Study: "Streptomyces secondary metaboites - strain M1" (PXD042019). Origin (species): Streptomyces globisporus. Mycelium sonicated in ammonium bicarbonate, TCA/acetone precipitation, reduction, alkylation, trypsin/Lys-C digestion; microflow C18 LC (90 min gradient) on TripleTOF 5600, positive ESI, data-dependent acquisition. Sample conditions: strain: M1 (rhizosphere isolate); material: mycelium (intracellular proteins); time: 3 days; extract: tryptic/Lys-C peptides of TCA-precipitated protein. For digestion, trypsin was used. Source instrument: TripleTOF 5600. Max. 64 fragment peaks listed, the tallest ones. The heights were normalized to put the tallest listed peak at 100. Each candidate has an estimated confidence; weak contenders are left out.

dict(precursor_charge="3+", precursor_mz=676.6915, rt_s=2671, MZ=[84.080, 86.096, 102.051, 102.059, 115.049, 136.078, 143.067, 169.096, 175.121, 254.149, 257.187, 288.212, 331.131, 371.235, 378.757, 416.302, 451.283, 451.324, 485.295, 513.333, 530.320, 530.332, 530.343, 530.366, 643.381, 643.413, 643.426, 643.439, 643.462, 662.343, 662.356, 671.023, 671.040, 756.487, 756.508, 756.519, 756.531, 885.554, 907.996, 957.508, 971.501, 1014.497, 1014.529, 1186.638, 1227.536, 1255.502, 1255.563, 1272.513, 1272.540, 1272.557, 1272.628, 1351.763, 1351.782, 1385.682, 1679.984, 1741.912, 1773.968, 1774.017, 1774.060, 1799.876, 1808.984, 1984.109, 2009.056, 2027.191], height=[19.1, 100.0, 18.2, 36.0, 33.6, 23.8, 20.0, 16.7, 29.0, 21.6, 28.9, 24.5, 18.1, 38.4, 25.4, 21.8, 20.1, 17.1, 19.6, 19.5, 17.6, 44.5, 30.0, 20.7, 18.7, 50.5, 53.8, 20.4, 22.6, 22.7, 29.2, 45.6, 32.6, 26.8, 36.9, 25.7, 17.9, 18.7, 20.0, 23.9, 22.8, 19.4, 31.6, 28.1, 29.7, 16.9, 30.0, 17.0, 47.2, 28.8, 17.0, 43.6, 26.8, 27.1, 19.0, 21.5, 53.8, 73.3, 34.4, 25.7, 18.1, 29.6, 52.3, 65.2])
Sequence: (+43.01)-ASELRELGDEELLNKLR
Est. probability: 80%
Competing matches: -
Measured neutral mass: 2027.053 Da
Matched peaks: 86.096 is imm(L/I), 643.426 is y5, 671.023 is precursor-NH3+++, 756.508 is y6, 115.049 is b1, 530.343 is y4, 1255.563 is b11-NH3, 175.121 is y1, 1272.557 is b11, 1186.638 is y10, 1385.682 is b12, 378.757 is y6++, 957.508 is y16++, 416.302 is y3, 1014.497 is b9, 84.080 is imm(K-NH3), 885.554 is y7, 331.131 is b3, 1808.984 is y15-H2O